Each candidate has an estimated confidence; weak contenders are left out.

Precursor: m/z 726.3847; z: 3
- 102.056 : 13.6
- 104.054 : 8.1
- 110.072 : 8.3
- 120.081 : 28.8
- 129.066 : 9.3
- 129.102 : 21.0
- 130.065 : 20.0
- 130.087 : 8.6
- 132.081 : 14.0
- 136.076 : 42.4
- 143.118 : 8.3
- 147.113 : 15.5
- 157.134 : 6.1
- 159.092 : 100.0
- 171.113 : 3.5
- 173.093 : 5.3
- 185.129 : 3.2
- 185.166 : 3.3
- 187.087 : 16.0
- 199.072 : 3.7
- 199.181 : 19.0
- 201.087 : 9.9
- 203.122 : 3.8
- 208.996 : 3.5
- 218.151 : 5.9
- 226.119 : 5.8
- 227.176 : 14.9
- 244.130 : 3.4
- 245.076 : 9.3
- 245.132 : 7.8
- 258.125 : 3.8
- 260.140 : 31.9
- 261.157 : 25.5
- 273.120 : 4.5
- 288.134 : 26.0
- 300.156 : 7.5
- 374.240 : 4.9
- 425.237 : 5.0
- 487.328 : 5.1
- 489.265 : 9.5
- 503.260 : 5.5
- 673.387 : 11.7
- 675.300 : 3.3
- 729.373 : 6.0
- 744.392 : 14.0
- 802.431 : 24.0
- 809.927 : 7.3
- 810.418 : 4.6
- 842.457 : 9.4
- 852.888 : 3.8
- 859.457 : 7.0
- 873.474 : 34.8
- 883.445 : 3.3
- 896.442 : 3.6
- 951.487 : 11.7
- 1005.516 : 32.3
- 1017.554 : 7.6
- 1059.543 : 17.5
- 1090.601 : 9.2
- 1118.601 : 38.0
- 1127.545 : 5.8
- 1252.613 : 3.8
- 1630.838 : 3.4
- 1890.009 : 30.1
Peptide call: TWIDRLGYLWAEGELINK [99%]
Mods: none
Molecular formula: C102H153N25O28
Monoisotopic mass: 2176.1317 Da
Share of listed intensity explained: 71%
Bonds covered: 11 of 17
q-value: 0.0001
Protein: Uncharacterized protein YhcB (yhcB, P54586)
Residues: 69-86
Protein's organism: Bacillus subtilis
Order not fixed by the main ion series: T1-W2, I3-G7, G13-E14
Peak annotations:
immonium E 102.06
y1-18 129.10
y1-17 130.09
immonium Y 136.08
LG-28 internal 143.12
y1 147.11
immonium W 159.09
LG internal 171.11
AE-28 internal 173.09
LI-28 internal 199.18
AE internal 201.09
LI internal 227.18
y2-17 244.13
WA internal 258.13
a2 260.14
y2 261.16
b2 288.13
GEL internal 300.16
y3 374.24
y4 487.33
b8^2 503.26
y6 673.39
y13-18^2 744.39
y7 802.43
b7 842.46
y8 873.47
b8 1005.52
y9 1059.54
a9 1090.60
b9 1118.60
y16 1890.01

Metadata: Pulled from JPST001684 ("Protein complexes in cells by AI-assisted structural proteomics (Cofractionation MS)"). Sampled organism(s): Bacillus subtilis subsp. subtilis str. 168. Experimental condition: strain: 168. Enzymatic digestion was performed using trypsin. MS instrument: Q Exactive.